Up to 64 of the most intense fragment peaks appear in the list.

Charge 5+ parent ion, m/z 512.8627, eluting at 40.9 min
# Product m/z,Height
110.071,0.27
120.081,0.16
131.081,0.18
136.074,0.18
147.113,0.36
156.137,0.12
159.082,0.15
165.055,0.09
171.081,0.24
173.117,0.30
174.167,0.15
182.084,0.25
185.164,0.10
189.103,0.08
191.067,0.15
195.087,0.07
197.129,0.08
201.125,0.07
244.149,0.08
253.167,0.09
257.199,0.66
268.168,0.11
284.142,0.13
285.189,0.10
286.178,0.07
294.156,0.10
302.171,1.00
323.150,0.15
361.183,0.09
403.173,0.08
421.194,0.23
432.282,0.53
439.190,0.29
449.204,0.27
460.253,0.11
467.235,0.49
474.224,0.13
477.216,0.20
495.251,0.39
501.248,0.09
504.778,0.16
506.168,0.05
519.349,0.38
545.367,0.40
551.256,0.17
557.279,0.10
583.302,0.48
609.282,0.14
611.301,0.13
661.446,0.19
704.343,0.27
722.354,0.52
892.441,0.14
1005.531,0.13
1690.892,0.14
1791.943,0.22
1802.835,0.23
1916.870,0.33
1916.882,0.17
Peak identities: y1+ +K (147.11), y4+ +TAI (432.28), y5+ +L (545.37), y15+ (1690.89), y16+ +T (1791.94), b3+ +VGH (294.16), b6+ +M[Oxidation]GI (611.30), b17+ (1802.84), b18+ +N (1916.87), a6+ (583.30), internal-LTA-H2O (268.17), internal-LTA (286.18), immonium H (110.07)
Interpretation: VGHM[Oxidation]GISATDDSLHHIDNVLTAIK
ID confidence: 90%
Monoisotopic mass: 2559.2751 Da
Bond coverage: 9 of 23
Residues whose order the peaks leave open: V1-H3, M4-I6, S7-A8, D10-D17, T21-I23

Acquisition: The peptides result from digestion with trypsin.